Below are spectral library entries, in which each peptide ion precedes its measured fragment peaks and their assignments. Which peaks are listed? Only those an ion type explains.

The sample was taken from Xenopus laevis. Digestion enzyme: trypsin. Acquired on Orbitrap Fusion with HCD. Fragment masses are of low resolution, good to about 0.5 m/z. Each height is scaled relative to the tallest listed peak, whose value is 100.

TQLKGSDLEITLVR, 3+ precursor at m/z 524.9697
175.08|23 y1+
230.06|20 b2+
257.09|9 y2-NH3+
274.16|17 y2+
326.21|8 b3-NH3+
343.10|10 b3+
365.85|9 b7++ or y6++
387.19|24 y3+
488.19|100 y4+
489.15|28 y4+ isotope
601.31|61 y5+
602.28|27 y5+ isotope
615.29|10 b6+
712.36|12 y6-H2O+
730.27|39 y6+ or b7+
843.27|14 b8+ or y7+
972.39|17 b9+
Match confidence: 0.99

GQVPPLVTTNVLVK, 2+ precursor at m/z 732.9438
129.07|13 y1-H2O+
147.07|10 y1+
169.04|10 b2-NH3+
186.06|33 b2+
246.16|7 y2+
285.14|4 b3+
542.52|10 y10++
575.21|4 b6-NH3+
590.99|100 y11++
873.45|5 y8+
893.26|3 b9+
986.38|6 y9+
987.49|3 y9+ isotope
1083.54|12 y10+
1180.65|18 y11+
Match confidence: 0.99

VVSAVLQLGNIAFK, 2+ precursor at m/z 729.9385
129.01|84 y1-H2O+
147.15|33 y1+
171.09|100 a2+
199.12|71 b2+
258.15|52 a3+
339.21|52 b4-H2O+
357.14|49 b4+
456.05|24 b5+
649.41|42 y6+
762.28|46 y7+
873.43|25 y8-NH3+
890.38|26 y8+
1003.49|59 y9+
1004.44|46 y9+ isotope
1102.57|26 y10+
1260.61|36 y12+
Match confidence: 0.99

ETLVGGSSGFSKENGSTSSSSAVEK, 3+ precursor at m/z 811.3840
212.99|31 b2-H2O+
231.04|12 b2+
258.07|8 y2-H2O+
276.14|13 y2+
326.08|32 b3-H2O+
344.26|23 b3+
620.08|8 y19-H2O+++ or y6+
703.17|7 a8+
706.06|10 y14++
713.24|8 b8-H2O+
794.31|17 y8+
822.70|11 y16++
851.68|13 y17++
895.37|24 y9+
938.46|12 y19++
967.24|15 y20++
995.56|100 y21++
1039.28|8 y11+
1045.12|40 y22++
1101.95|8 y23++
1497.62|10 y15+
Match confidence: 0.99